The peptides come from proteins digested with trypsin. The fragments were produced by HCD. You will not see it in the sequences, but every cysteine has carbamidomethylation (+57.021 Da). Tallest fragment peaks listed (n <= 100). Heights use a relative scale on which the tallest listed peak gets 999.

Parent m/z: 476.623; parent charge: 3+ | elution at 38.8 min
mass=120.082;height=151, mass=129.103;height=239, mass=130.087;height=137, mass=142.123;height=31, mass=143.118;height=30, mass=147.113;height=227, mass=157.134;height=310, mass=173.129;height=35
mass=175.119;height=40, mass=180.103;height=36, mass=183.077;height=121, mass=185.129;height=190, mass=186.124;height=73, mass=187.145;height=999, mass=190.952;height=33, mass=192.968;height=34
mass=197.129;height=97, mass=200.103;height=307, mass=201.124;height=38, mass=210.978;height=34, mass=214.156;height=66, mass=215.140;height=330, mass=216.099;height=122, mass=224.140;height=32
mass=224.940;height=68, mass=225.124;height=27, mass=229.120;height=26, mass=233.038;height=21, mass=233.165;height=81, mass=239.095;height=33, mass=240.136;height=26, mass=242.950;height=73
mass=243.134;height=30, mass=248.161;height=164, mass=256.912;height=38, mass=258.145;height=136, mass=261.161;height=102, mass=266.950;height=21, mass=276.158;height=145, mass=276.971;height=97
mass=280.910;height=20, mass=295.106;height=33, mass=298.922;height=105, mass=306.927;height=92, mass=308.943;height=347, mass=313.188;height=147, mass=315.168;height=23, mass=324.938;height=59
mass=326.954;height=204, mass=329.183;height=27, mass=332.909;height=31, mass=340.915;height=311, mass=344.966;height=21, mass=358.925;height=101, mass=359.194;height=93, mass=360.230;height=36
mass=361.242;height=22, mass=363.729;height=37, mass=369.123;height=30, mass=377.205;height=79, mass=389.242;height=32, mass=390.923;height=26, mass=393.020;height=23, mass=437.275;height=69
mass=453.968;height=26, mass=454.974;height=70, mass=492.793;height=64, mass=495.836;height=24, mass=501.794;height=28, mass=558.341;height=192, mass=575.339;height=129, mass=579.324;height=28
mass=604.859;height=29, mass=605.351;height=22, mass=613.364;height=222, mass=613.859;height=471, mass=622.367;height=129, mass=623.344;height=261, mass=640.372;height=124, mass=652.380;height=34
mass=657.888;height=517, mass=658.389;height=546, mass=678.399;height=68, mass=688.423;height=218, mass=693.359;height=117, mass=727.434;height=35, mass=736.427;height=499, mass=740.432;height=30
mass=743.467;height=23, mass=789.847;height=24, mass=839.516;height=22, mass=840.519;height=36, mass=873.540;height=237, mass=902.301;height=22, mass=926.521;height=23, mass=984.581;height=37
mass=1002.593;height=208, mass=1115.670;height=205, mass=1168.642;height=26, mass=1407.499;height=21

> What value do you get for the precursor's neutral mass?
M = (m/z − 1.00728) × 3 = 1426.847 Da.

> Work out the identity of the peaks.
* 147.113 = y1
* 276.158 = y2
* 389.242 = y3
* 575.339 = y5
* 688.423 = y6
* 873.540 = y8
* 437.275 = y8(2+)
* 1002.593 = y9
* 501.794 = y9(2+)
* 1115.670 = y10
* 558.341 = y10(2+)
* 622.367 = y11(2+)
* 657.888 = y12(2+)
* 185.129 = b2
* 313.188 = b3
* 740.432 = b7
* 129.103 = y1-H2O
* 130.087 = y1-NH3
* 258.145 = y2-H2O
* 984.581 = y9-H2O
* 492.793 = y9-H2O(2+)
* 613.364 = y11-H2O(2+)
* 613.859 = y11-NH3(2+)
* 157.134 = a2
* 315.168 = int. EGK
* 658.389 = y12(2+)+i

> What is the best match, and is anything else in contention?
IAQLEGKLVSIEK
ID confidence: 99%

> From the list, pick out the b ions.
b2, b3 and b7.